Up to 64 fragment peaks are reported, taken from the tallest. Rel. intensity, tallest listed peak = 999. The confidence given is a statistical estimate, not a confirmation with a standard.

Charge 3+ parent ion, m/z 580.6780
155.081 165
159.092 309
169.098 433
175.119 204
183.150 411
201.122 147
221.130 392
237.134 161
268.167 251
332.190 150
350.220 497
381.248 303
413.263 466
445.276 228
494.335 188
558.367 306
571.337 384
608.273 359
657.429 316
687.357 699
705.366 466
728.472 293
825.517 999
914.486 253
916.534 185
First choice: VHLPNGSPIPAVLLANK
Chance of being right: 99%
Alternative assignments: none found
PTMs: none | Monoisotopic mass: 1739.0094 Da | Bonds covered: 9 of 16 | Species: Mus musculus | Observed mass: 1739.012 Da
Matched peaks:
155.081 165 ?
159.092 309 ?
169.098 433 internal PA
175.119 204 ?
183.150 411 ?
201.122 147 ?
221.130 392 ?
237.134 161 b2
268.167 251 internal PAV
332.190 150 y3
350.220 497 b3
381.248 303 internal IPAV
413.263 466 y8(2+)
445.276 228 y4
494.335 188 internal PAVLL
558.367 306 y5
571.337 384 ?
608.273 359 ?
657.429 316 y6
687.357 699 b7-H2O
705.366 466 b7
728.472 293 y7
825.517 999 y8
914.486 253 ?
916.534 185 ?

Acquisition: Organism of origin: Mus musculus. Digestion enzyme: trypsin. The instrument was Orbitrap Exploris 480, and the fragmentation method was HCD.